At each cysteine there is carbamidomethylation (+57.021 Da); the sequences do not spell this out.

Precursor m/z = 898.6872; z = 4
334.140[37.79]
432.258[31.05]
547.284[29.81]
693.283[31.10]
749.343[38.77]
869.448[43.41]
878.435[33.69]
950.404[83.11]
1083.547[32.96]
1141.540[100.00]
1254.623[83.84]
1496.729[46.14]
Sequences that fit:
- FGEMEVWALEAYGASNVLQEILTYKSDDVTGR | 90%
Modifications: none | Monoisotopic mass: 3590.7239 Da | Backbone bonds with an ion: 11 of 31 | Organism: Streptococcus mutans
Marked peaks: 1141.540 (y10), 1254.623 (y11), 950.404 (b8), 1496.729 (y13), 869.448 (y15^2), 749.343 (y7), 334.140 (b3), 1083.547 (y20^2), 693.283 (b6), 432.258 (y4), 547.284 (y5)

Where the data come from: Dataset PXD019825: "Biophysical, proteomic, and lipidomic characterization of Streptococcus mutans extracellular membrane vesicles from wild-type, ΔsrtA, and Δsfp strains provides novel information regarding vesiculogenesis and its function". Source organism: Streptococcus mutans serotype C. The digesting enzyme was trypsin. The instrument was Q Exactive HF.